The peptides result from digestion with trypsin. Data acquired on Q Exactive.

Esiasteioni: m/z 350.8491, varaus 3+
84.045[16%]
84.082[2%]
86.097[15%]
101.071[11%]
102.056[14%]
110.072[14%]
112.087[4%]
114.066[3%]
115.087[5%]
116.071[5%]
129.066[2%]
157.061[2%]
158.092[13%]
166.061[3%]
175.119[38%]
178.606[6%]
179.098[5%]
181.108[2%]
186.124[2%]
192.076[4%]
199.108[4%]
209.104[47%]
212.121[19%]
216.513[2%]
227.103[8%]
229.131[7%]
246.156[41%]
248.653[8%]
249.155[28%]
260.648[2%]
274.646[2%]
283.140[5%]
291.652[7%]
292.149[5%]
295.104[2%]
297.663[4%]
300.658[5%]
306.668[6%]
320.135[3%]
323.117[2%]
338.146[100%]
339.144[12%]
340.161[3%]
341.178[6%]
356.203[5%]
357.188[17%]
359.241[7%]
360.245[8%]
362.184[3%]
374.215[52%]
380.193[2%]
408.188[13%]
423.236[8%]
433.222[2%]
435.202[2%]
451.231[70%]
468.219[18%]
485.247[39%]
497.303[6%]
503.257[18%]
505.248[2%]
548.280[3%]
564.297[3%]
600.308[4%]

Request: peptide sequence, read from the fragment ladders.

From precursor m/z 350.8491 and charge 3+, the neutral mass comes to 1049.525 Da.

y series, C-terminal end first, starting from the mass of water plus a proton (19.018):
y1 175.119: +156.101 = R
y2 246.156: +71.037 = A
y3 374.215: +128.059 = Q
y4 503.257: +129.042 = E
y5 600.308: +97.051 = P
Last y ion to whole peptide (MH+): 450.22 = a gap, left open

b series | from N-terminus | start H+ (1.007):
b2 209.104: +208.097 = possibly A + H
b3 338.146: +129.042 = E
b4 451.231: +113.085 = L/I
b5 548.280: +97.049 = P

Result: [208.097]ELPEQAR, incomplete where a mass is shown. L is written for L/I.

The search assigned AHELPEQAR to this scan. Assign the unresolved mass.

208.097 = AH (calculated 208.096)
Whole peptide: calculated 1049.525 Da, measured 1049.525.

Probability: 99%
Peak labels: 175.119 = y(1); 246.156 = y(2); 374.215 = y(3); 503.257 = y(4); 600.308 = y(5); 300.658 = y(5)++; 209.104 = b(2); 338.146 = b(3); 451.231 = b(4); 548.280 = b(5); 274.646 = b(5)++; 158.092 = y(1)-NH3; 229.131 = y(2)-NH3; 356.203 = y(3)-H2O; 357.188 = y(3)-NH3; 179.098 = y(3)-NH3++; 485.247 = y(4)-H2O; 291.652 = y(5)-H2O++; 292.149 = y(5)-NH3++; 320.135 = b(3)-H2O; 433.222 = b(4)-H2O; 181.108 = a(2); 423.236 = a(4); 199.108 = internal-PE-CO; 227.103 = internal-PE; 362.184 = internal-HEL-H2O; 380.193 = internal-HEL; 84.045 = immonium E-H2O; 86.097 = immonium L/I; 101.071 = immonium Q; 102.056 = immonium E; 110.072 = immonium H; 112.087 = immonium R-NH3